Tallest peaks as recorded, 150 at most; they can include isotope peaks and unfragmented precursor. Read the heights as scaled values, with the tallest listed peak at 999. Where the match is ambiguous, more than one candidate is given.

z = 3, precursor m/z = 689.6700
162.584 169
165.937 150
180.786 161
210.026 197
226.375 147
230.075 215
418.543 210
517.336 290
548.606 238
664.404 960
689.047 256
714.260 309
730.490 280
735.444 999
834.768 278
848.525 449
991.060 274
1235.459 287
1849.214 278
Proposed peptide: DNSLDWAC[+57.0215]GEALAFGSLLK - 90%
Formula: C91H139N23O30S
Error: +5.0 ppm
Protein match: 2-oxoglutarate dehydrogenase, mitochondrial (ogdh-1, O61199)
Position in protein: 648-666
Taxon: Caenorhabditis elegans
Residues whose order the peaks leave open: D1-N2, S3-A11, G15-K19
Annotated peaks:
y7: 735.44
y6: 664.40
y8: 848.53
y5: 517.34
b2: 230.08

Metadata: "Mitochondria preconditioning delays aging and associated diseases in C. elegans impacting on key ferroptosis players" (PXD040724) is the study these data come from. The sample under study is from Caenorhabditis elegans. The sample was digested using trypsin. Spectra were acquired on Q Exactive.